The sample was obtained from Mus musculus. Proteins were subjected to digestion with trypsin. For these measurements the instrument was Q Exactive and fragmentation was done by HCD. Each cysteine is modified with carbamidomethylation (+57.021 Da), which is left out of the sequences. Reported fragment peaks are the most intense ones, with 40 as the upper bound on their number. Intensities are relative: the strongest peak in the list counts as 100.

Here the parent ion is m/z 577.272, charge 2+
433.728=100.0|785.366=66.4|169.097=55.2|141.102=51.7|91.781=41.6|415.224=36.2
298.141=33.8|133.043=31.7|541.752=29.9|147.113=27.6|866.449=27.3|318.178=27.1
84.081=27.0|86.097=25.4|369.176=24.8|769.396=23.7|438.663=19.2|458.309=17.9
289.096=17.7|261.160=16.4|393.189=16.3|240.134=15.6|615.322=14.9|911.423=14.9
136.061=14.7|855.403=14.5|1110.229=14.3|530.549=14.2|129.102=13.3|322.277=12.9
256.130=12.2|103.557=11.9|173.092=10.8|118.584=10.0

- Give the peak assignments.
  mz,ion
147.113,y1
785.366,y7
393.189,y7++
541.752,y10++
169.097,b2
240.134,b3
369.176,b4
129.102,y1-H2O
141.102,a2
298.141,int PAE
84.081,Imm-K-NH3

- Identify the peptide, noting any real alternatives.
  APAEPPEGEEK - near certain, 99%

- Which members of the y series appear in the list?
  y1, y7 and y10.

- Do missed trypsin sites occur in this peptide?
  There are none.

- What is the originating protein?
  Chromodomain-helicase-DNA-binding protein 4 (Chd4, Q6PDQ2), residues 1610 to 1620.